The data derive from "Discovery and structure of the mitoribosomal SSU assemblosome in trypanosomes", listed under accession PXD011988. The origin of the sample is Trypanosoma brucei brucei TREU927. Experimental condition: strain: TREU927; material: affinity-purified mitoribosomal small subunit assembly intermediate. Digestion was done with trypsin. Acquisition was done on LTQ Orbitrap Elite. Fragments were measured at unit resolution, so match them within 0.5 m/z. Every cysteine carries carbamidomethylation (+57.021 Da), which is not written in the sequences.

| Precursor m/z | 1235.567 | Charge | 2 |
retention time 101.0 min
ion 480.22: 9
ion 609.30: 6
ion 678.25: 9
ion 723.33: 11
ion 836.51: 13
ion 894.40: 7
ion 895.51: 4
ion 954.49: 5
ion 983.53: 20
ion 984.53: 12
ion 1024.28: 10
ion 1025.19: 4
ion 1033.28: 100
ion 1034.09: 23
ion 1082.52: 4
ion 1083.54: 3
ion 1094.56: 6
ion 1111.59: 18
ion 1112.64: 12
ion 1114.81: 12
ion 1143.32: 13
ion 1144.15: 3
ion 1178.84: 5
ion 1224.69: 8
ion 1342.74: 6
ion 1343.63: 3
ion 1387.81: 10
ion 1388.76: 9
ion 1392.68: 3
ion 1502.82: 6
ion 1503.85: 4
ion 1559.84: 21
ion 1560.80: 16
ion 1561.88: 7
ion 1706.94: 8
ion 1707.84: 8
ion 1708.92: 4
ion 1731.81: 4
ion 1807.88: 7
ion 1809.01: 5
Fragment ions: 480.22 y_3, 609.30 y_4, 723.33 y_5, 836.51 y_6, 983.53 y_7, 1111.59 y_8, 1224.69 y_9, 1387.81 y_10, 1502.82 y_11, 1559.84 y_12, 1706.94 y_13, 1807.88 y_14, 1033.28 y_16++, 1114.81 y_17++, 1143.32 y_18++, 1178.84 y_19++, 1094.56 y_8-NH3, 1024.28 y_16-H2O++, 894.40 b_8-NH3, 1112.64 y_8 13C, 1388.76 y_10 13C, 1503.85 y_11 13C, 1560.80 y_12 13C, 1707.84 y_13 13C, 1809.01 y_14 13C
Best hit: NAGYPCTFGDYIQFLNEWFK
Estimated probability: 99%
PTMs: only the fixed ones; Chemical formula: C117H156N26O32S; Share of listed intensity explained: 78%; Cleavages seen: 16 of 19; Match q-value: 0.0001; Protein match: Uncharacterized protein (Tb09.211.2430, Q38DR3); Position in protein: 165-184; Species: Trypanosoma brucei; Neutral mass: 2469.119 Da; Residues the ladder does not order: P5-C6, W18-K20